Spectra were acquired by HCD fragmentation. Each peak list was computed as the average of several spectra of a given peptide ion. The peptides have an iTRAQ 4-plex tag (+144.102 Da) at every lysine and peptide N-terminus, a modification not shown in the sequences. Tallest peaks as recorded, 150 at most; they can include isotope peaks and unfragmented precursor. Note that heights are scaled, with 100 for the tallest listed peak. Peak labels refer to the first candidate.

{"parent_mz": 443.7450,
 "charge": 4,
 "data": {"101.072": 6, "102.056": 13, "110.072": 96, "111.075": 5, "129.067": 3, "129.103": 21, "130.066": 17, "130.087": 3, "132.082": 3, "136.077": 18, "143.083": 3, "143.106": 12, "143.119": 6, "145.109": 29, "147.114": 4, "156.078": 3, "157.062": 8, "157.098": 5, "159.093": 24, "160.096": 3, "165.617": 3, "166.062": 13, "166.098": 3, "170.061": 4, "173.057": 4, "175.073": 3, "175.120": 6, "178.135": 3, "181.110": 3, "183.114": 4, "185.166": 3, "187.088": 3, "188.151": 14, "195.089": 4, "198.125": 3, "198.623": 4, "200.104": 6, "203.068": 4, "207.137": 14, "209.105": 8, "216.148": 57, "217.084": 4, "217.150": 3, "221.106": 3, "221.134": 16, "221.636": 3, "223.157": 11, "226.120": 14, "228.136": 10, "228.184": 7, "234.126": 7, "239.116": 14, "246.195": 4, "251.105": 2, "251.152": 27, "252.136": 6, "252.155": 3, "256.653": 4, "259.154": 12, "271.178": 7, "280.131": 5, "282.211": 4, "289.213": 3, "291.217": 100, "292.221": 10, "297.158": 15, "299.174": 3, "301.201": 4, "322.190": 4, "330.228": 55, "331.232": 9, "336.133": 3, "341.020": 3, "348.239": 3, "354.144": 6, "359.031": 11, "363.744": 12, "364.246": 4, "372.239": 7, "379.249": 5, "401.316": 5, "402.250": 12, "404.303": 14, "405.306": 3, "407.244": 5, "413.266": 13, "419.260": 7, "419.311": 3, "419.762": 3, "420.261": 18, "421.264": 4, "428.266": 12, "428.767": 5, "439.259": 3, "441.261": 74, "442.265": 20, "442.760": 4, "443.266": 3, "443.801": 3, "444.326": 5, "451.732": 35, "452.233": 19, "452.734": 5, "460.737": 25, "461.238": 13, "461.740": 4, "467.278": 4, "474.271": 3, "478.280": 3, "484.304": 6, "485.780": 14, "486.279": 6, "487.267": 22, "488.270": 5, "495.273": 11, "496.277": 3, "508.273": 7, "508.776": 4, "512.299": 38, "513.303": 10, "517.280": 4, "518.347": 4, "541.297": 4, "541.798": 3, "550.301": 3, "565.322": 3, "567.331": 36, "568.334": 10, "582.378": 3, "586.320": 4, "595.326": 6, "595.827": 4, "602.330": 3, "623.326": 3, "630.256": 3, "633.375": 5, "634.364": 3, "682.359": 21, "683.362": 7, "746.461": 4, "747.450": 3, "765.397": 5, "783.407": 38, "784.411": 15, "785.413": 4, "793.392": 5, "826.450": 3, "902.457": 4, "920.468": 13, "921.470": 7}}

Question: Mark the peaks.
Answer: y1 +K = 291.217 | y2 +E = 420.261 | y3 +F = 567.331 | y4 +D = 682.359 | y5 +T = 783.407 | y6 +H = 920.468 | y6 2+ = 460.737 | y7 2+ +I = 517.280 | y9 2+ +GV = 595.326 | y12 3+ +QAA = 487.267 | b1 +A = 216.148 | b3 +PQ = 441.261 | b4 +A = 512.299 | y2-H2O = 402.250 | y3-NH3 = 550.301 | y5-H2O = 765.397 | y6-H2O = 902.457 | y6-H2O 2+ = 451.732 | y7-H2O 2+ = 508.273 | y9-H2O 2+ = 586.320 | b5-H2O = 565.322 | b6-NH3 = 623.326 | a1 = 188.151 | a3 = 413.266 | a4 = 484.304 | int(AG) = 129.067 | int(GV-CO) = 129.103 | int(AA) = 143.083 | int(GV) = 157.098 | int(PQ-CO) = 198.125 | int(QA) = 200.104 | int(TD) = 217.084 | int(HT-H2O) = 221.106 | int(IH-CO) = 223.157 | int(PQ) = 226.120 | int(AGV) = 228.136 | int(HT) = 239.116 | int(IH) = 251.152 | int(PQA) = 297.158 | int(AAGV) = 299.174 | int(HTD-H2O) = 336.133 | int(HTD) = 354.144 | int(GVIH) = 407.244 | Q immonium = 101.072 | E immonium = 102.056 | H immonium = 110.072 | tag ion = 145.109 | H immonium isotope = 111.075 | b1 isotope = 217.150 | int(IH) isotope = 252.155 | y1 isotope = 292.221 | y2 isotope = 421.264 | b3 isotope = 442.265 | b3 2nd isotope = 443.266 | y6-H2O 2+ isotope = 452.233 | y6-H2O 2+ 2nd isotope = 452.734 | y6 2+ isotope = 461.238 | y6 2+ 2nd isotope = 461.740 | y7-H2O 2+ isotope = 508.776 | b4 isotope = 513.303 | y3 isotope = 568.334 | y9 2+ isotope = 595.827 | y4 isotope = 683.362 | y5 isotope = 784.411 | y5 2nd isotope = 785.413 | y6 isotope = 921.470

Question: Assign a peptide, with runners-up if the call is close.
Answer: APQAAGVIHTDFEK
Conf.: almost certain, 99%
Runners-up: none in contention

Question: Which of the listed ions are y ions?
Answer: y1, y2, y3, y4, y5, y6, y7, y9 and y12.

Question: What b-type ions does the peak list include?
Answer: b1, b3 and b4.